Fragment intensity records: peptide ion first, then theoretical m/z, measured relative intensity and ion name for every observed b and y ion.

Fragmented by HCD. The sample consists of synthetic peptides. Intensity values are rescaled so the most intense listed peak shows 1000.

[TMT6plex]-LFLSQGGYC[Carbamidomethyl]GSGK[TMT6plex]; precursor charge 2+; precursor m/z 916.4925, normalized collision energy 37
343.254 | 960 b1+
376.276 | 320 y1+
433.297 | 290 y2+
490.323 | 1000 b2+
520.329 | 160 y3+
577.351 | 380 y4+
603.407 | 520 b3+
690.439 | 290 b4+
737.381 | 360 y5+
818.497 | 170 b5+
875.519 | 130 b6+
900.445 | 130 y6+
932.540 | 160 b7+
957.466 | 200 y7+
1014.488 | 500 y8+
1095.604 | 100 b8+
1142.546 | 150 y9+
1229.578 | 430 y10+
1255.634 | 60 b9+
1312.656 | 30 b10+
1342.662 | 160 y11+
1399.688 | 40 b11+
1456.709 | 40 b12+
1489.731 | 190 y12+

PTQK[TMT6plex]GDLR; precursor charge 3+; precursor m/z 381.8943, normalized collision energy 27
175.119 | 130 y1+
199.108 | 100 b2+
288.203 | 760 y2+
342.716 | 70 b4++
403.230 | 20 y3+
409.258 | 150 y5++
428.740 | 150 b6++
460.251 | 150 y4+
473.288 | 510 y6++
523.811 | 1000 y7++

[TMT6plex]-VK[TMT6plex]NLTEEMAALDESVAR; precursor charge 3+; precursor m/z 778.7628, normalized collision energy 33
175.119 | 455 y1+
246.156 | 45 y2+
329.239 | 148 b1+
343.752 | 68 b2++
345.224 | 23 y3+
400.773 | 273 b3++
432.257 | 250 y4+
457.315 | 216 b4++
507.839 | 250 b5++
561.299 | 625 y5+
572.361 | 432 b6++
636.882 | 1000 b7++
676.326 | 193 y6+
702.402 | 398 b8++
737.921 | 455 b9++
773.439 | 398 b10++
789.410 | 159 y7+
800.539 | 57 b3+
829.981 | 57 b11++
860.447 | 284 y8+
887.495 | 102 b12++
931.484 | 341 y9+
995.532 | 34 b14++
1003.525 | 68 y16++
1062.525 | 193 y10+
1143.714 | 57 b6+
1191.567 | 170 y11+
1272.756 | 68 b7+
1320.610 | 102 y12+
1421.658 | 136 y13+
1534.742 | 45 y14+
1648.785 | 45 y15+

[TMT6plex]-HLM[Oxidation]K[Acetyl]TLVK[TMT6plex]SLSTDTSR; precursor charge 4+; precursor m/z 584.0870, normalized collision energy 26
314.178 | 210 b3++
363.199 | 120 y3+
367.229 | 180 b1+
399.231 | 410 b4++
449.755 | 550 b5++
480.313 | 220 b2+
489.976 | 410 b8+++
506.297 | 230 b6++
518.986 | 320 b9+++
555.831 | 110 b7++
556.681 | 80 b10+++
569.667 | 100 y13+++
612.343 | 780 y9++
618.678 | 150 y14+++
627.349 | 120 b3+
656.373 | 170 y15+++
661.878 | 1000 y10++
666.305 | 660 y6+
718.420 | 890 y11++
768.943 | 710 y12++
779.389 | 120 y7+
853.996 | 430 y13++
866.421 | 180 y8+

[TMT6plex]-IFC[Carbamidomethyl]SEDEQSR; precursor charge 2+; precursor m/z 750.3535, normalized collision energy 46
175.119 | 1000 y1+
262.151 | 240 y2+
343.254 | 850 b1+
390.210 | 390 y3+
490.323 | 390 b2+
519.252 | 660 y4+
634.279 | 90 y5+
650.353 | 200 b3+
737.385 | 180 b4+
850.354 | 80 y7+
866.428 | 70 b5+
981.455 | 210 b6+
1157.453 | 70 y9+

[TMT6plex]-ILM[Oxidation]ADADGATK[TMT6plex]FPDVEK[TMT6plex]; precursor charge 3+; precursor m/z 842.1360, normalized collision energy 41
343.254 | 1000 b1+
376.276 | 540 y1+
456.338 | 450 b2+
505.318 | 260 y2+
603.374 | 50 b3+
604.387 | 490 y3+
660.900 | 80 y7++
674.411 | 20 b4+
711.424 | 50 y8++
719.414 | 80 y4+
746.942 | 20 y9++
775.453 | 150 y10++
789.438 | 30 b5+
816.466 | 530 y5+
832.967 | 10 y11++
860.475 | 20 b6+
868.485 | 50 y12++
903.497 | 10 b13++
925.999 | 10 y13++
961.011 | 10 b14++
961.517 | 30 y14++
963.535 | 150 y6+
975.502 | 20 b7+
1032.523 | 10 b8+

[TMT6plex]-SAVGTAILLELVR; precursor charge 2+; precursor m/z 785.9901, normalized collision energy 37
175.119 | 920 y1+
274.187 | 100 y2+
317.202 | 620 b1+
387.271 | 510 y3+
388.239 | 880 b2+
487.308 | 650 b3+
516.314 | 100 y4+
544.329 | 230 b4+
629.398 | 110 y5+
645.377 | 280 b5+
716.414 | 850 b6+
742.482 | 170 y6+
829.498 | 1000 b7+
855.566 | 160 y7+
926.603 | 240 y8+
942.582 | 710 b8+
1027.651 | 200 y9+
1055.666 | 270 b9+
1084.672 | 990 y10+
1183.741 | 530 y11+
1184.709 | 650 b10+
1254.778 | 520 y12+
1297.793 | 160 b11+
1396.861 | 160 b12+

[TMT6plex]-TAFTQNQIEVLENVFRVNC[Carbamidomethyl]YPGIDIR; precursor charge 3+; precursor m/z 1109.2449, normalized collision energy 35
175.119 | 143 y1+
288.203 | 1000 y2+
331.218 | 100 b1+
402.255 | 100 b2+
549.323 | 114 b3+
650.371 | 71 b4+
670.388 | 57 y6+
778.430 | 71 b5+
833.452 | 14 y7+
861.941 | 57 y14++
892.473 | 57 b6+
983.004 | 14 y16++
993.482 | 29 y8+
1020.531 | 86 b7+
1032.538 | 43 y17++
1060.571 | 29 b16++
1097.060 | 14 y18++
1107.525 | 29 y9+
1133.615 | 57 b8+
1153.602 | 29 y19++
1206.594 | 29 y10+
1217.631 | 14 y20++
1247.141 | 29 b19++
1262.658 | 71 b9+
1274.652 | 29 y21++
1328.673 | 43 b20++
1338.682 | 29 y22++
1361.726 | 43 b10+
1362.695 | 14 y11+
1389.206 | 29 y23++
1462.740 | 43 y24++
1474.810 | 14 b11+
1498.258 | 29 y25++
1519.766 | 143 b24++

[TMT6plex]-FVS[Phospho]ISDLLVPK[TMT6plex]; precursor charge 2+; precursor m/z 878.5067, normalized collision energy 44
376.276 | 410 y1+
377.239 | 560 b1+
473.328 | 1000 y2+
476.307 | 170 b2+
572.397 | 90 y3+

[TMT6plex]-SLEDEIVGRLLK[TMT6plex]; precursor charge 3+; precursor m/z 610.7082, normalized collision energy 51
317.202 | 380 b1+
376.276 | 450 y1+
408.287 | 10 y5++
430.286 | 240 b2+
457.821 | 10 y6++
489.360 | 280 y2+
514.363 | 30 y7++
559.329 | 260 b3+
578.884 | 40 y8++
614.840 | 20 b9++
674.356 | 1000 b4+
803.398 | 540 b5+
815.566 | 20 y5+
916.482 | 110 b6+
1015.551 | 20 b7+
1072.572 | 20 b8+
1271.788 | 10 y9+

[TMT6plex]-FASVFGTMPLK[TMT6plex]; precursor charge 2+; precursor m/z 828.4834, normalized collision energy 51
376.276 | 470 y1+
377.239 | 980 b1+
448.276 | 840 b2+
489.360 | 110 y2+
535.308 | 1000 b3+
586.413 | 210 y3+
634.376 | 260 b4+
717.453 | 30 y4+
781.445 | 130 b5+
838.466 | 130 b6+
939.514 | 10 b7+

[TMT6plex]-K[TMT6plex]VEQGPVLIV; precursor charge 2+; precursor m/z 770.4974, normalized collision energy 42
231.170 | 50 y2+
344.254 | 10 y3+
500.813 | 1000 b5++
549.340 | 630 b6++
587.428 | 150 b1+
598.874 | 490 b7++
655.416 | 60 b8++
686.497 | 50 b2+
815.539 | 80 b3+
943.598 | 60 b4+
1000.619 | 120 b5+
1097.672 | 10 b6+
1196.740 | 30 b7+

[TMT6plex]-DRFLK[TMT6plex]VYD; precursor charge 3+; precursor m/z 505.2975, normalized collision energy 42
134.045 | 139 y1+
251.153 | 1000 b2++
297.108 | 806 y2+
324.687 | 139 b3++
345.197 | 806 b1+
381.229 | 167 b4++
501.298 | 167 b2+
559.858 | 250 b5++
585.348 | 472 y7++
609.392 | 111 b6++
648.367 | 83 b3+
753.434 | 278 y4+
761.451 | 694 b4+
866.518 | 139 y5+
1013.587 | 167 y6+

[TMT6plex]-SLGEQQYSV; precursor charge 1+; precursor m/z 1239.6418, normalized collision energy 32
317.202 | 420 b1+
430.286 | 350 b2+
487.308 | 250 b3+
616.350 | 730 b4+
744.409 | 780 b5+
872.468 | 1000 b6+
1035.531 | 510 b7+
1122.563 | 250 b8+